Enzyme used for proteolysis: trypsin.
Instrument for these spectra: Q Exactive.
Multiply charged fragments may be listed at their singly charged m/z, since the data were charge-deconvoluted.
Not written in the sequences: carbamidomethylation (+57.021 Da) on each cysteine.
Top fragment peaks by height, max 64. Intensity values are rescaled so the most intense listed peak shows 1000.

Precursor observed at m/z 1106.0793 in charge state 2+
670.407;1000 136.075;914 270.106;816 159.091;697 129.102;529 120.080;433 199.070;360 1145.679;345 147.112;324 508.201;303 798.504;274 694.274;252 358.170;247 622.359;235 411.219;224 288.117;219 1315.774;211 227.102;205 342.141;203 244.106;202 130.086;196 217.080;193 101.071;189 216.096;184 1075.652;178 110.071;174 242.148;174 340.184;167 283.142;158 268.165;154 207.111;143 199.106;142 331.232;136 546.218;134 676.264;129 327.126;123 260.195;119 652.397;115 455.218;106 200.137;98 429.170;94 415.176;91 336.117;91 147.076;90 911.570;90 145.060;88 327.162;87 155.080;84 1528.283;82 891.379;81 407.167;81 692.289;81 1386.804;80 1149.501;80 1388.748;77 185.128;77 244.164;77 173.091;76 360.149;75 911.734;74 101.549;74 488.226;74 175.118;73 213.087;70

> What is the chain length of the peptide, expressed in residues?
20 residues long.

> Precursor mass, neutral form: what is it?
2210.144 Da [(m/z − 1.00728) × 2].

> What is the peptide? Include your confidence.
DTAYGWMAGIAYLKPEIALK
How sure: 0.99

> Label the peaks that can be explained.
129.102: y1-H2O
130.086: y1-NH3
136.075: Y immonium
147.112: y1
155.080: internal TA-H2O
159.091: W immonium
173.091: internal TA
185.128: internal IA
199.070: b2-H2O
199.106: internal PE-CO
217.080: b2
227.102: internal PE
242.148: internal AGI
244.106: internal GW
260.195: y2
270.106: b3-H2O
288.117: b3
331.232: y3
340.184: internal PEI
407.167: internal YGW
411.219: internal PEIA
508.201: b5
652.397: y6-H2O
670.407: y6
676.264: b6-H2O
694.274: b6
798.504: y7
1145.679: y10
1315.774: y12

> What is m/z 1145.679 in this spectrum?
At m/z 1145.679: y10, corresponding to the last 10 residues (AYLKPEIALK), charge 1+.